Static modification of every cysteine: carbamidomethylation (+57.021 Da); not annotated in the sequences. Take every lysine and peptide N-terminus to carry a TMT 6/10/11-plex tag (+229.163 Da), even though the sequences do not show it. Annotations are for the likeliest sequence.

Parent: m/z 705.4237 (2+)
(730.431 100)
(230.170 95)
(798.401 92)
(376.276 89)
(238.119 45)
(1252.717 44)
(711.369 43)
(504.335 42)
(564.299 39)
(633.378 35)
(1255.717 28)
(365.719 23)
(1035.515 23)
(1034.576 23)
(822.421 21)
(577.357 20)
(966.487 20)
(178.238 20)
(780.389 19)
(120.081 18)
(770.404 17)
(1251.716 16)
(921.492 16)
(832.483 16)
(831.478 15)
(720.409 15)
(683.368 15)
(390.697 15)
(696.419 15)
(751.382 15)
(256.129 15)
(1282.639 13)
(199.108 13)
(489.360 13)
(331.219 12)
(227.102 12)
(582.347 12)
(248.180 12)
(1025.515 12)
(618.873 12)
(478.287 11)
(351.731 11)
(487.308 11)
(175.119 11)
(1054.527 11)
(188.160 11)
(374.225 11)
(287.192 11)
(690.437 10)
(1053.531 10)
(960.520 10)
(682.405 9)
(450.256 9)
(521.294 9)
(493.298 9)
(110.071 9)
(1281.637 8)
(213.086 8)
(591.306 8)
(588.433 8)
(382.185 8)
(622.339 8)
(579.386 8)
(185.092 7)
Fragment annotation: 120.08: Imm-F; 230.17: intact tag; 287.19: b1; 374.23: b2; 376.28: y1; 489.36: y2; 588.43: y3; 622.34: b4; 696.42: p-H2O++; 751.38: b5; 822.42: b6; 921.49: b7; 1034.58: b8
Likeliest peptide: GSTFEAVLK (confident)
Mods: only the fixed ones; Elemental formula: C59[13C]8H110N12[15N]2O18; Mass error: -0.2 ppm; Share of listed intensity explained: 25%; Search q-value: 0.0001; Protein's organism: Felis catus; Order not shown by the fragments: T3-F4

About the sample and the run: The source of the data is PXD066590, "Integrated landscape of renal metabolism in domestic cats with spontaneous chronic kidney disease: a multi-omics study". Species of origin: Felis catus. The sample was digested using trypsin. These spectra were measured on Orbitrap Fusion Lumos.